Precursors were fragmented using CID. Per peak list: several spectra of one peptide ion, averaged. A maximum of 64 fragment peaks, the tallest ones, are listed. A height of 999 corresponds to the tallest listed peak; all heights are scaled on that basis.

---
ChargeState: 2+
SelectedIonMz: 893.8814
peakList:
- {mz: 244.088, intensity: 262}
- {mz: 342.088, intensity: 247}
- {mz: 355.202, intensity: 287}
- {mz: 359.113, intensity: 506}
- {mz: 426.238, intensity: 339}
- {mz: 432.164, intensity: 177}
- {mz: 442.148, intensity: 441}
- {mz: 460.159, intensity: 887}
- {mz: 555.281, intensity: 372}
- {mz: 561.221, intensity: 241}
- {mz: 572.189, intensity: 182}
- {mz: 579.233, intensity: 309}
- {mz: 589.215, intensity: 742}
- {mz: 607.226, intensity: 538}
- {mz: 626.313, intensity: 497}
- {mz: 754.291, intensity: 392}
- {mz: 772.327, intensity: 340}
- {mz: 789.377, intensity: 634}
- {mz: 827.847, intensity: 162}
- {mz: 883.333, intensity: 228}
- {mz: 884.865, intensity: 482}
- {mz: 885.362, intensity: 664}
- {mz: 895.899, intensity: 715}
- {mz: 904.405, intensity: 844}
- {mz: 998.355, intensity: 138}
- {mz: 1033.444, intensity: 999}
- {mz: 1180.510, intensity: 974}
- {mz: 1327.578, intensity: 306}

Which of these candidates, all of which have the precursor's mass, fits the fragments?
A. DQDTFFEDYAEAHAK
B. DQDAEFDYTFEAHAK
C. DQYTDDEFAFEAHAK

A = DQDTFFEDYAEAHAK. The matched b and y ions number 17 for A, 6 for B and 5 for C.

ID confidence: confident, 99%
Explained peaks:
ion	m/z
y3	355.20
y4	426.24
y5	555.28
y6	626.31
y7	789.38
y8	904.41
y9	1033.44
y10	1180.51
y11	1327.58
y13 2+	772.33
b2	244.09
b3	359.11
b4	460.16
b5	607.23
b6	754.29
b7	883.33
b8	998.36
y14-NH3 2+	827.85
b3-NH3	342.09
b4-H2O	442.15
b5-H2O	589.22
a4	432.16
a5	579.23
prec-H2O 2+	884.87
prec-NH3 2+	885.36